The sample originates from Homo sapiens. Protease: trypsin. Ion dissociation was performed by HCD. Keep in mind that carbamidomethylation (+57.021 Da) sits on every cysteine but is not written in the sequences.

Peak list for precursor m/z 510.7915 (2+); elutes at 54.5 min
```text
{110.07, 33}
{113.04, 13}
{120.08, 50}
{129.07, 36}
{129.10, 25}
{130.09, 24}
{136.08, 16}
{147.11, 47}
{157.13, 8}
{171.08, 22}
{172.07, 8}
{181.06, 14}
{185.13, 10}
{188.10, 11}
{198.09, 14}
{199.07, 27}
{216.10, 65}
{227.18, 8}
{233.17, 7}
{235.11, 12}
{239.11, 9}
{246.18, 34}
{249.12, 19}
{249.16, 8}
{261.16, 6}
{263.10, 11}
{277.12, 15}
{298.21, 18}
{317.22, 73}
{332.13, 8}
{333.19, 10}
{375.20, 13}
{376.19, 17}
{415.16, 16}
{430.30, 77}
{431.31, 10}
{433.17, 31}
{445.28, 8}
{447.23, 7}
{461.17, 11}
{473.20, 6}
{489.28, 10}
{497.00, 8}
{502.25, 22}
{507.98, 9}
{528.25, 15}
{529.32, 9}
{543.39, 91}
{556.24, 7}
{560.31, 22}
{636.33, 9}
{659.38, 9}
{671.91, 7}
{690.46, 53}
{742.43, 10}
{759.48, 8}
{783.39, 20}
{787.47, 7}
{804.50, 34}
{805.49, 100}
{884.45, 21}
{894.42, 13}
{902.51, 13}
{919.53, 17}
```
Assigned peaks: 120.08 [imm(F)] | 129.10 [y1-18] | 130.09 [y1-17] | 147.11 [y1] | 157.13 [internal IA-28] | 185.13 [internal IA] | 188.10 [a2] | 198.09 [b2-18] | 199.07 [b2-17] | 216.10 [b2] | 227.18 [internal II] | 233.17 [internal FI-28] | 235.11 [internal N[Deamidated]F-28] | 246.18 [y2] | 261.16 [internal FI] | 263.10 [internal N[Deamidated]F] | 298.21 [internal IIA] | 317.22 [y3] | 376.19 [internal N[Deamidated]FI] | 430.30 [y4] | 445.28 [internal FIIA] | 461.17 [b4-17] | 489.28 [internal N[Deamidated]FII] | 543.39 [y5] | 690.46 [y6] | 805.49 [y7] | 902.51 [y8-17] | 919.53 [y8]
Candidates:
#1 TNN[Deamidated]FIIAVK (confidence 99%)
PTMs: deamidation on N3 | Molecular formula: C47H77N11O14 | Precursor mass error: +3.2 ppm | Matched intensity: 62% | From protein: Glutathione hydrolase 7 (GGT7, Q9UJ14) | Species: Homo sapiens | Neutral mass: 1019.568 Da